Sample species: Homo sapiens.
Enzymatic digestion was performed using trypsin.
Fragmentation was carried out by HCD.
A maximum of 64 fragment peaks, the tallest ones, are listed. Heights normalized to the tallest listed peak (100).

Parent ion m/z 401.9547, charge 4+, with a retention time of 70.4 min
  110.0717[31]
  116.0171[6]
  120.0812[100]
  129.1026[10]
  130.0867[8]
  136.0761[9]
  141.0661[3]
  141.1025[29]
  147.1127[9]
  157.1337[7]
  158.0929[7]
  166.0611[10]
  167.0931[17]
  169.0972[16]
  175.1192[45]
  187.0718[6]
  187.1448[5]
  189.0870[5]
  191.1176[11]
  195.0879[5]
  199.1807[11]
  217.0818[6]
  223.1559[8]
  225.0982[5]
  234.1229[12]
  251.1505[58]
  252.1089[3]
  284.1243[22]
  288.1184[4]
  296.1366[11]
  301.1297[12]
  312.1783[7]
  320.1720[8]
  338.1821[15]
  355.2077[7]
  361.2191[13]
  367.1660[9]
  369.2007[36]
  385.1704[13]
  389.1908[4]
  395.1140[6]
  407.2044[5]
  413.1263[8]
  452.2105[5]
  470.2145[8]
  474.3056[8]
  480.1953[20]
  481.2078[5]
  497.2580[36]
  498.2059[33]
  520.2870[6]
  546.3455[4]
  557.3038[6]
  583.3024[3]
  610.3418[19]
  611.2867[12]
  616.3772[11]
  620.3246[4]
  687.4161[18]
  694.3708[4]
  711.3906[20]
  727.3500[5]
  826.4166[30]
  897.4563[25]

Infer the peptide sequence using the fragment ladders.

From precursor m/z 401.9547 and charge 4+, the neutral mass comes to 1603.790 Da.

y ladder from the C-terminus, baseline water + proton = 19.018:
y1 175.1192: +156.1014 = R
y2 312.1783: +137.0591 = H
y3 369.2007: +57.0224 = G
y4 497.2580: +128.0573 = Q
y5 610.3418: +113.0838 = L/I
y6 711.3906: +101.0488 = T
y7 826.4166: +115.0260 = D
y8 897.4563: +71.0397 = A
Between the last y ion and the whole peptide (MH+): 707.34 = a gap, left open

b ladder, starting at 1.007 for a proton, read from the N-terminus:
b2 251.1505: +250.1432 = possibly H + L/I (order not shown)
b3 338.1821: +87.0316 = S

Across the two ladders, b 338.1821 to the complement of y 897.4563: 370.17 = a gap, left open

Together the steps give <250.1432>S<370.17>ADTLQGHR, with each open stretch written as its mass. Read L as L or I.

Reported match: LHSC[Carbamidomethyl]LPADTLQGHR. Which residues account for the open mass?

250.1432: LH, 250.143 by calculation
370.17: C[Carbamidomethyl]LP, 370.167 by calculation
Its calculated mass is 1603.789 Da, and the precursor gives 1603.790.

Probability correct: 0.99
Fragment annotation: 110.0717 imm H | 141.1025 internal-PA-28 | 158.0929 y1-17 | 167.0931 internal-GH-28 | 169.0972 internal-PA | 175.1192 y1 | 187.0718 internal-AD | 189.0870 internal-DT-28 | 195.0879 internal-GH | 217.0818 internal-DT | 223.1559 a2 | 225.0982 internal-HS | 251.1505 b2 | 284.1243 internal-PAD | 288.1184 internal-ADT | 312.1783 y2 | 320.1720 b3-18 | 338.1821 b3 | 369.2007 y3 | 385.1704 internal-PADT | 497.2580 y4 | 610.3418 y5 | 711.3906 y6 | 826.4166 y7 | 897.4563 y8